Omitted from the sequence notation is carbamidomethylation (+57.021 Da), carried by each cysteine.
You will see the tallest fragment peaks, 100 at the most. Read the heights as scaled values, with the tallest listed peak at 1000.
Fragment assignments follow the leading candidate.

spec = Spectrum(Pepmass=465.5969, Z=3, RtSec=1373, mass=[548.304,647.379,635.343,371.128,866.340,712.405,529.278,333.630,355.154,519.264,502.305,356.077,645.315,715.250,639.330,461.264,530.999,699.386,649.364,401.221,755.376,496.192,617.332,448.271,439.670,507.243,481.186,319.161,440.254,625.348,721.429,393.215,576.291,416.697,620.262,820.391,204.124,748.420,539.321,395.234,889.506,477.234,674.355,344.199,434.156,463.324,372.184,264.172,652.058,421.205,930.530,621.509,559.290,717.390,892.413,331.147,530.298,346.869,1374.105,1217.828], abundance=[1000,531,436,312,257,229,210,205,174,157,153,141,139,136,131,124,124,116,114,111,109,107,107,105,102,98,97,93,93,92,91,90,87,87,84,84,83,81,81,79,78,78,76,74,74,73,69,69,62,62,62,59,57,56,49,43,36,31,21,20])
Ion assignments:
264.172  a2
319.161  y3
393.215  b3
530.298  y5-18
548.304  y5
617.332  b5-18
625.348  y11-17^2
635.343  b5
647.379  y6
748.420  b6
889.506  y8
930.530  b8-18
Hits:
1. KYTLEIVTKDGK [90%]
Chemical formula: C63H107N15O20; Theoretical neutral mass: 1393.7817 Da; Taxon: Flavobacterium johnsoniae

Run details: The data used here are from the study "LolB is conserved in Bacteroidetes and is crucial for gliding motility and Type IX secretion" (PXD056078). The sample material stems from Flavobacterium johnsoniae. Protein cleavage by trypsin. Data were collected on timsTOF Pro.